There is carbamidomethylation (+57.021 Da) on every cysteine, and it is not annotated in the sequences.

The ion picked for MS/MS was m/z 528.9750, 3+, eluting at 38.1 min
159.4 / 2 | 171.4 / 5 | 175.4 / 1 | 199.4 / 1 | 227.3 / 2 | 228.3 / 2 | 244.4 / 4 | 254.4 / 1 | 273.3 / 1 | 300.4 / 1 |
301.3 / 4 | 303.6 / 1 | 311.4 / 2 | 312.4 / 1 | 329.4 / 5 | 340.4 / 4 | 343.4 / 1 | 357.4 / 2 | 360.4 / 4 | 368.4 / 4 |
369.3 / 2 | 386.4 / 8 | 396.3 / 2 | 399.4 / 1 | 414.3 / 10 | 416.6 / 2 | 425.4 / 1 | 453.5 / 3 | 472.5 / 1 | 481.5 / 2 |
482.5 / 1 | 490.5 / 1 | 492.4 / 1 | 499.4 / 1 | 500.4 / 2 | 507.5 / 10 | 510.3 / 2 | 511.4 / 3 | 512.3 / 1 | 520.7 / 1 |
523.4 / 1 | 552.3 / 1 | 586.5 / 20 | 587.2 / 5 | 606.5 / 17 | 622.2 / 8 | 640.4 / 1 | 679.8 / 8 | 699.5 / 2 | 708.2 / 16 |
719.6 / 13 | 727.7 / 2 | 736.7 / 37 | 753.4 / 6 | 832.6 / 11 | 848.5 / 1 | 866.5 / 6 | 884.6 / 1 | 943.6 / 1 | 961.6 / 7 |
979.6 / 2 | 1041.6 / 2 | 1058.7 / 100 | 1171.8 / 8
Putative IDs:
1. LGGN[+0.9840]ALPELIVFGKR (0.98)
Chemical formula: C73H121N19O20 | Mass error: -0.2 ppm | Explained intensity: 76% | Bonds covered: 10 of 14 | Order not fixed by the main ion series: P7-E8, F12-R15
Peak annotations: y4 507.5; y5 606.5; y6 719.6; y7 832.6; y9 1058.7; y10 1171.8; y10^2 586.5; y11^2 622.2; y12^2 679.8; y12^3 453.5; y13^2 708.2; y14^2 736.7; b5 414.3; b8 753.4; b9 866.5; b10 979.6; b5-H2O 396.3; b8-H2O^2 368.4; a5 386.4

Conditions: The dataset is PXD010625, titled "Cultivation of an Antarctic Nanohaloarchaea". Experimental condition: run type: fraction series; organism: Candidatus Nanohaloarchaeum antarcticus with Halorubrum lacusprofundi (enrichment co-culture); material: cells (whole cell protein extract); extract: SDS-PAGE gel slice, in-gel trypsin digest; fraction: gel slice 52-95 kDa. The digestion used trypsin. MS instrument: Orbitrap Fusion Lumos. Fragments were measured at unit resolution, so match them within 0.5 m/z.